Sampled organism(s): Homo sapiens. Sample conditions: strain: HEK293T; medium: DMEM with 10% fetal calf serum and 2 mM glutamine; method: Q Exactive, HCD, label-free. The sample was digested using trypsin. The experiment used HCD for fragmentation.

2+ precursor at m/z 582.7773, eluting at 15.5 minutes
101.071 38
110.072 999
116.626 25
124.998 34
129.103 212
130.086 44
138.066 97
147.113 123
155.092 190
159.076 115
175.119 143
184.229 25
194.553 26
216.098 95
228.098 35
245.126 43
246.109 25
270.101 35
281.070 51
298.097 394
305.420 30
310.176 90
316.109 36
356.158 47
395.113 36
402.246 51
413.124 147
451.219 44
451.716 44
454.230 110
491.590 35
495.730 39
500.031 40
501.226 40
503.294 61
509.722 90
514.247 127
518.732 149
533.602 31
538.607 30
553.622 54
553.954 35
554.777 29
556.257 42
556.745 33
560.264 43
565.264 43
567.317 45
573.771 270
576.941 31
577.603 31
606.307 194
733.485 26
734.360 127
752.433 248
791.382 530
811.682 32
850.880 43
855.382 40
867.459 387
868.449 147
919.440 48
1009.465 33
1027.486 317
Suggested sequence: HC(cam)N(deam)GKLGSYK
P(correct): 99%
PTMs: carbamidomethylation on C2 and deamidation on N3
Theoretical neutral mass: 1163.5393 Da
Error: +0.6 ppm
Explained intensity: 54%
Source protein: Egl nine homolog 1 (EGLN1, Q9GZT9)
Organism: Homo sapiens
Order not shown by the fragments: G4-K5, G7-S8
Annotated peaks:
101.071 38 n/a
110.072 999 Imm-H
116.626 25 n/a
124.998 34 n/a
129.103 212 y1-18
130.086 44 y1-17
138.066 97 n/a
147.113 123 y1
155.092 190 n/a
159.076 115 n/a
175.119 143 n/a
184.229 25 n/a
194.553 26 n/a
216.098 95 n/a
228.098 35 n/a
245.126 43 n/a
246.109 25 n/a
270.101 35 a2
281.070 51 n/a
298.097 394 b2
305.420 30 n/a
310.176 90 y2
316.109 36 n/a
356.158 47 n/a
395.113 36 b3-18
402.246 51 n/a
413.124 147 b3
451.219 44 n/a
451.716 44 n/a
454.230 110 y4
491.590 35 n/a
495.730 39 n/a
500.031 40 n/a
501.226 40 n/a
503.294 61 n/a
509.722 90 b9(2+)
514.247 127 y9(2+)
518.732 149 n/a
533.602 31 n/a
538.607 30 n/a
553.622 54 n/a
553.954 35 n/a
554.777 29 n/a
556.257 42 n/a
556.745 33 n/a
560.264 43 n/a
565.264 43 n/a
567.317 45 y5
573.771 270 p-18(2+)
576.941 31 n/a
577.603 31 n/a
606.307 194 n/a
733.485 26 n/a
734.360 127 n/a
752.433 248 y7
791.382 530 n/a
811.682 32 n/a
850.880 43 n/a
855.382 40 b8
867.459 387 y8
868.449 147 n/a
919.440 48 n/a
1009.465 33 n/a
1027.486 317 y9